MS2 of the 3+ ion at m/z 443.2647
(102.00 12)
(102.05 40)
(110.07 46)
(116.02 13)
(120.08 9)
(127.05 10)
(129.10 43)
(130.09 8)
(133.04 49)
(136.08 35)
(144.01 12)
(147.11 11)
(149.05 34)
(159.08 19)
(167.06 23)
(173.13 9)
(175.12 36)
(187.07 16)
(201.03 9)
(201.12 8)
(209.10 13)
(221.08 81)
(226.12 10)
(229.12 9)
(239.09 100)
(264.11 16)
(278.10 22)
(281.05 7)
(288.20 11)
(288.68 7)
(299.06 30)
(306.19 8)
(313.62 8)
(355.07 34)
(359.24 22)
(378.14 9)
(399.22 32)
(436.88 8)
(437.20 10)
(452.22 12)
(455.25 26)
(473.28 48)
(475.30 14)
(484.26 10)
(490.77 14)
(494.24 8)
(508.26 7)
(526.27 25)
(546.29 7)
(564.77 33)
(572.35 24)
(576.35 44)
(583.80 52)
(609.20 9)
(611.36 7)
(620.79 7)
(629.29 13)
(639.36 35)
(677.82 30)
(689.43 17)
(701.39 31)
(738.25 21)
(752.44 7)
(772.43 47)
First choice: RPGQSLITTARK (confidence 80%); or RPGQSILTTARK (confidence 10%)
Ions assigned for the leading candidate:
(102.00 12) "?"
(102.05 40) "?"
(110.07 46) "?"
(116.02 13) "?"
(120.08 9) "?"
(127.05 10) "?"
(129.10 43) "y1-H2O"
(130.09 8) "y1-NH3"
(133.04 49) "?"
(136.08 35) "?"
(144.01 12) "?"
(147.11 11) "y1"
(149.05 34) "?"
(159.08 19) "?"
(167.06 23) "?"
(173.13 9) "?"
(175.12 36) "?"
(187.07 16) "?"
(201.03 9) "?"
(201.12 8) "?"
(209.10 13) "?"
(221.08 81) "?"
(226.12 10) "?"
(229.12 9) "?"
(239.09 100) "?"
(264.11 16) "?"
(278.10 22) "?"
(281.05 7) "?"
(288.20 11) "?"
(288.68 7) "y5(2+)"
(299.06 30) "?"
(306.19 8) "?"
(313.62 8) "?"
(355.07 34) "?"
(359.24 22) "?"
(378.14 9) "?"
(399.22 32) "?"
(436.88 8) "?"
(437.20 10) "?"
(452.22 12) "?"
(455.25 26) "?"
(473.28 48) "?"
(475.30 14) "y4"
(484.26 10) "?"
(490.77 14) "?"
(494.24 8) "?"
(508.26 7) "b5-H2O"
(526.27 25) "b5"
(546.29 7) "?"
(564.77 33) "?"
(572.35 24) "?"
(576.35 44) "y5"
(583.80 52) "?"
(609.20 9) "?"
(611.36 7) "a6"
(620.79 7) "?"
(629.29 13) "?"
(639.36 35) "b6"
(677.82 30) "?"
(689.43 17) "y6"
(701.39 31) "?"
(738.25 21) "?"
(752.44 7) "b7"
(772.43 47) "?"

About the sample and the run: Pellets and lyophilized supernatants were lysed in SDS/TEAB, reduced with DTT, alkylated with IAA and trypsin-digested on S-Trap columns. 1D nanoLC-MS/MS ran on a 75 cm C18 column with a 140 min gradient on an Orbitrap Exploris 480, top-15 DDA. enzyme=trypsin. Instrument and fragmentation method: Orbitrap Exploris 480, HCD.